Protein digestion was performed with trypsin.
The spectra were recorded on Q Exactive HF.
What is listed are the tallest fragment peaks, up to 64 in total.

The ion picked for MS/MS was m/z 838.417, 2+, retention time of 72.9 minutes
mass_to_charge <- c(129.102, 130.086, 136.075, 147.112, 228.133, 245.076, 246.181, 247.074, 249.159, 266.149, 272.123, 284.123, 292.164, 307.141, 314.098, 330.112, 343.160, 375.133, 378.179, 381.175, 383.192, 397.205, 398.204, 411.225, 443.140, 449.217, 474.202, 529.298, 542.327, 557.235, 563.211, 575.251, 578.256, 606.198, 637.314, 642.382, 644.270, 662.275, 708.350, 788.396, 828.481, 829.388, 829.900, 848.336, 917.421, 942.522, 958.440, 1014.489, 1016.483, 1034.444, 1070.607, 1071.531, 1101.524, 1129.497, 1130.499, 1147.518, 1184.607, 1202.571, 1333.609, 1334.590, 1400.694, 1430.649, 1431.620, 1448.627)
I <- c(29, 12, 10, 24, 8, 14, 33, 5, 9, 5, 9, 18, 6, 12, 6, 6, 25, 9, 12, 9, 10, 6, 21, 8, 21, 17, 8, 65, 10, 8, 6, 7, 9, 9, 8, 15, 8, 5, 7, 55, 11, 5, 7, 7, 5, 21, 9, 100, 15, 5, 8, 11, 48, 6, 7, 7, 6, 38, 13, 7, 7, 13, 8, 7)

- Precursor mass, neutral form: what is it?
  1674.819 Da = 2 × (m/z − 1.00728).

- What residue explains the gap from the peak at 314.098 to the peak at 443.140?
  Between the peaks lies a gap of 129.042, matching glutamate (E), for which the residue mass is 129.043.

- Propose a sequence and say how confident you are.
  (pyro)-QSDEYKNSVLPADVK
Certainty: very likely

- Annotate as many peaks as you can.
  529.298 y5, 246.181 y2, 129.102 y1-18, 147.112 y1, 443.140 b4, 942.522 y9, 284.123 internal PAD, 642.382 y6, 1430.649 b13, 130.086 y1-17, 828.481 y8, 383.192 internal PADV, 136.075 imm. Y, 606.198 b5, 1070.607 y10, 1130.499 b10-17, 1147.518 b10, 829.900 precursor-17(2+), 848.336 b7, 1129.497 b10-18, 314.098 b3, 397.205 internal LPAD, 1034.444 b9
Likely interfering peptide: AGVDMTSPEPIEAAC(cam)K (2+, m/z 838.39): 228.133 b3, 307.141 y2, 343.160 b4, 378.179 y3, 449.217 y4, 474.202 b5, 575.251 b6, 578.256 y5, 662.275 b7, 788.396 y7, 1014.489 y9, 1101.524 y10, 1202.571 y11, 1333.609 y12, 1448.627 y13